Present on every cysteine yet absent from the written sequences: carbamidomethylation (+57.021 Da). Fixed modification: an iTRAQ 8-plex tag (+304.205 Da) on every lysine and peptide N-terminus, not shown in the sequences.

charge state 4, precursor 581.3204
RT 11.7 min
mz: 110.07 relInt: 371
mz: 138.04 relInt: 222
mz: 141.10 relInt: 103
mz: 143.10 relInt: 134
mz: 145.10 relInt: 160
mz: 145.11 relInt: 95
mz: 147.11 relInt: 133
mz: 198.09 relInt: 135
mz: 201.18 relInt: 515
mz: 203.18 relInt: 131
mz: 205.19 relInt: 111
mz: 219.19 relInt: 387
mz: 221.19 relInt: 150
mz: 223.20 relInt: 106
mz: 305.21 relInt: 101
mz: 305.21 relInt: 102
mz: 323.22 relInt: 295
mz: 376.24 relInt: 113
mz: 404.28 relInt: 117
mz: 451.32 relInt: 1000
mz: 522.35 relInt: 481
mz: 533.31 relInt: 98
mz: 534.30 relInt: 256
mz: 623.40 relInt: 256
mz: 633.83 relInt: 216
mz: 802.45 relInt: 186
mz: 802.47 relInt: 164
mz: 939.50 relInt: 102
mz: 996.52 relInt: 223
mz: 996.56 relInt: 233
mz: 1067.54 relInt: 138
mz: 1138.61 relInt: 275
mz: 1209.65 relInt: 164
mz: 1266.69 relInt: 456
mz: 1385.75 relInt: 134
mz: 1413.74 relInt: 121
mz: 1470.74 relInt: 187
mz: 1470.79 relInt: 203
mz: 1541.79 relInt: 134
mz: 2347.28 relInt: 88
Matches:
* VETPAHGAAAGFGASATAK [99%]
Error: -2.8 ppm
Intensity explained: 56%
Neutral mass: 2321.252 Da
Stretches of unproven order: T3-A5, S15-A16
What each peak is:
mz: 110.07 relInt: 371 id: Imm-H
mz: 138.04 relInt: 222 id: n/a
mz: 141.10 relInt: 103 id: n/a
mz: 143.10 relInt: 134 id: n/a
mz: 145.10 relInt: 160 id: n/a
mz: 145.11 relInt: 95 id: n/a
mz: 147.11 relInt: 133 id: n/a
mz: 198.09 relInt: 135 id: n/a
mz: 201.18 relInt: 515 id: n/a
mz: 203.18 relInt: 131 id: n/a
mz: 205.19 relInt: 111 id: n/a
mz: 219.19 relInt: 387 id: n/a
mz: 221.19 relInt: 150 id: n/a
mz: 223.20 relInt: 106 id: n/a
mz: 305.21 relInt: 101 id: n/a
mz: 305.21 relInt: 102 id: whole tag
mz: 323.22 relInt: 295 id: n/a
mz: 376.24 relInt: 113 id: n/a
mz: 404.28 relInt: 117 id: b1
mz: 451.32 relInt: 1000 id: y1
mz: 522.35 relInt: 481 id: y2
mz: 533.31 relInt: 98 id: b2
mz: 534.30 relInt: 256 id: b8++
mz: 623.40 relInt: 256 id: y3
mz: 633.83 relInt: 216 id: b11++
mz: 802.45 relInt: 186 id: b5
mz: 802.47 relInt: 164 id: n/a
mz: 939.50 relInt: 102 id: b6
mz: 996.52 relInt: 223 id: n/a
mz: 996.56 relInt: 233 id: b7
mz: 1067.54 relInt: 138 id: n/a
mz: 1138.61 relInt: 275 id: b9
mz: 1209.65 relInt: 164 id: b10
mz: 1266.69 relInt: 456 id: b11
mz: 1385.75 relInt: 134 id: n/a
mz: 1413.74 relInt: 121 id: b12
mz: 1470.74 relInt: 187 id: n/a
mz: 1470.79 relInt: 203 id: b13
mz: 1541.79 relInt: 134 id: b14
mz: 2347.28 relInt: 88 id: n/a

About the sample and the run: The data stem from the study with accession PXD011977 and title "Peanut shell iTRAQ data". The sample was obtained from Arachis hypogaea. The sample: run type: fraction series; material: shell; extract: high-pH reversed-phase peptide fraction; itraq channels: mixed treatment conditions. Digestion was done with trypsin. Measurements were performed with TripleTOF 5600 as the instrument.